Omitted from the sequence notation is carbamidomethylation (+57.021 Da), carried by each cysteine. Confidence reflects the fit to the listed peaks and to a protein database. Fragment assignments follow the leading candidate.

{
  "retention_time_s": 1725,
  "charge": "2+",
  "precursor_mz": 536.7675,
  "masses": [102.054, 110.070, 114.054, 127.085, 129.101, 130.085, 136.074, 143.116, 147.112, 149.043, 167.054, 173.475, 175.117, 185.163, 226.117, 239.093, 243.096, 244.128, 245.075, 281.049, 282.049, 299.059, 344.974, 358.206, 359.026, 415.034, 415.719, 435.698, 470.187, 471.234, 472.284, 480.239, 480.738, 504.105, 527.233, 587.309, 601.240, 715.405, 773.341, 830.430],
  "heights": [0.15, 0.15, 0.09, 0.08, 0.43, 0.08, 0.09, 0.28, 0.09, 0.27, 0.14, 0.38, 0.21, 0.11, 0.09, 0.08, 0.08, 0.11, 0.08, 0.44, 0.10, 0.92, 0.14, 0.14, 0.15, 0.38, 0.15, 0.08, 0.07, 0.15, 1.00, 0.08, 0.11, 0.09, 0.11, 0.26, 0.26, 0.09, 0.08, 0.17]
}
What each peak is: 175.117 = y1, 472.284 = y4, 587.309 = y5, 715.405 = y6, 358.206 = y6^2+, 830.430 = y7, 415.719 = y7^2+, 480.239 = y8^2+, 114.054 = b1, 243.096 = b2, 601.240 = b5, 471.234 = y8-18^2+, 102.054 = immonium E
Possible sequences:
1) (ac)-AEDKDPVTR	confident
Modified residues: acetylation on the N-terminus
Elemental formula: C44H73N13O18
Mass error: +0.7 ppm
Backbone bonds with an ion: 6 of 8
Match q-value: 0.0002
Protein match: Uncharacterized protein (ROHU_005849, A0A498N1K5)
Position in protein: 2-10

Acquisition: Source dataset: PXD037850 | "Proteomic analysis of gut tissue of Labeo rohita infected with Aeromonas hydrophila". Sample source (organism): Labeo rohita. Experimental condition: material: intestine tissue; treatment: vehicle (PBS injection); time: 48 hours post infection. Protein digestion was performed with trypsin. Setup: Orbitrap Fusion, HCD.